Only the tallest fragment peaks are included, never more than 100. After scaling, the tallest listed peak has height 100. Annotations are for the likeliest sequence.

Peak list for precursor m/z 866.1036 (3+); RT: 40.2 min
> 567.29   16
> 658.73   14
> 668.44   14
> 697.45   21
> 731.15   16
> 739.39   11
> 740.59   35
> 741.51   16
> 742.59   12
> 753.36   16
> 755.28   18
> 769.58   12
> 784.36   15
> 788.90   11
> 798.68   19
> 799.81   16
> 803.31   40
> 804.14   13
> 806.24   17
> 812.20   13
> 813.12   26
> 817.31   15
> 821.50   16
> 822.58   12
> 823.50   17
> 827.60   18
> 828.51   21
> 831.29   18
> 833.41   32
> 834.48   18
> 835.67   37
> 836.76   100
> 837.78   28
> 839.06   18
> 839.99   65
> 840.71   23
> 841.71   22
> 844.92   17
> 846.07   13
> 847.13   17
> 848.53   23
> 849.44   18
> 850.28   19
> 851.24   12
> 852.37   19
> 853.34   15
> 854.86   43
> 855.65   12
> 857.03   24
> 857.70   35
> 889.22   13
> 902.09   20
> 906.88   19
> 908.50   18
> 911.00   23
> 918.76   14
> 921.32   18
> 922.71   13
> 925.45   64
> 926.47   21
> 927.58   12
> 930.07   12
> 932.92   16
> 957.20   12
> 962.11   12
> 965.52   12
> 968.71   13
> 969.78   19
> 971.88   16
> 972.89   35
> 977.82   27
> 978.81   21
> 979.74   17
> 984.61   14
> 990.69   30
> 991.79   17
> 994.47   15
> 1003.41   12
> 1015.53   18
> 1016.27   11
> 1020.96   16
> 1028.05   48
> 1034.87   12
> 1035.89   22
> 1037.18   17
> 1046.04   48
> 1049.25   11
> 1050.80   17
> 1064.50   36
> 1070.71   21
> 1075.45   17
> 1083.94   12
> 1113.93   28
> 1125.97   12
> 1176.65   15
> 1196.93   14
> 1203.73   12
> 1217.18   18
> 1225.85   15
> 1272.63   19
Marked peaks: 567.29 y_5, 668.44 y_6 +T, 739.39 y_7 +A, 925.45 y_9 +GE, 835.67 y_15(2+), 836.76 b_15(2+), 1015.53 b_19(2+), 1225.85 b_23(2+), 926.47 y_9+i
Proposed sequence: VAIENNQASFQIENLGEATGYTVK
Match probability: 90%
Modifications: none
Monoisotopic mass: 2595.2817 Da
Mass error: +2.8 ppm
Explained intensity: 14%
Cleavages seen: 6 of 23
Neutral mass: 2595.289 Da

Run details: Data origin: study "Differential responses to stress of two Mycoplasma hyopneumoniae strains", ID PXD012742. Species in the dataset: Mesomycoplasma hyopneumoniae J and Mesomycoplasma hyopneumoniae 7448. The sample: strain: 7448; treatment: control (no stress). Protease used: trypsin. These are CID spectra acquired on LTQ Orbitrap Elite. MS2 resolution: low (0.5 m/z tolerance).